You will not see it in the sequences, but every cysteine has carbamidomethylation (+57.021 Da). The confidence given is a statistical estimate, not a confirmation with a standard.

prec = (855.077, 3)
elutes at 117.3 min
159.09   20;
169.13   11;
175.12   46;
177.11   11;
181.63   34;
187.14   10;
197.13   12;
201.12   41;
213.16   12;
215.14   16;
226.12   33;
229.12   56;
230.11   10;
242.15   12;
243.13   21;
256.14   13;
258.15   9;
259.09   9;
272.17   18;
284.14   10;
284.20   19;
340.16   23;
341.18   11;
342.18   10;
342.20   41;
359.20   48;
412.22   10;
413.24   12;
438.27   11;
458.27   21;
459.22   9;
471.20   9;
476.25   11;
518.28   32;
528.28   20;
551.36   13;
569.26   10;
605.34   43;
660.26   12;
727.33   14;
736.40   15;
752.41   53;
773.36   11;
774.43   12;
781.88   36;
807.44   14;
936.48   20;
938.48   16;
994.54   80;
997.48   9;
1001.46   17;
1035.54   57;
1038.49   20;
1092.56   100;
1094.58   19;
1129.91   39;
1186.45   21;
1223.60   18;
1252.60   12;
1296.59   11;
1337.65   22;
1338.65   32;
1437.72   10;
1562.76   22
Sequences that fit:
  DIIWSQEEPQNMGPWFFVSPR, probability 99%
Formula: C119H167N29O33S | Explained intensity: 60% | Cleavages seen: 15 of 20
Matched peaks:
* 175.12 = y1
* 272.17 = y2
* 359.20 = y3
* 458.27 = y4
* 605.34 = y5
* 752.41 = y6
* 938.48 = y7
* 1035.54 = y8
* 518.28 = y8^2+
* 1092.56 = y9
* 1223.60 = y10
* 1337.65 = y11
* 1562.76 = y13
* 781.88 = y13^2+
* 229.12 = b2
* 342.20 = b3
* 528.28 = b4
* 1001.46 = b8
* 342.18 = y3-NH3
* 201.12 = a2
* 226.12 = int. PQ
* 256.14 = int. PW-CO
* 259.09 = int. EE
* 284.14 = int. PW
* 340.16 = int. PQN
* 471.20 = int. PQNM
* 159.09 = W immonium
* 1338.65 = y11 13C

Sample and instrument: In terms of species, the sample is from Cricetulus griseus. Sample conditions: strain: CHO-K1GS (non-antibody producing); material: cell pellet; medium: CD FortiCHO with 4 mM L-glutamine; treatment: cycloheximide before harvest; dose: 100 µg/ml for 5 min; time: 96 h (exponential phase). Enzyme: trypsin. Mass spectrometer Orbitrap Eclipse, fragmentation HCD.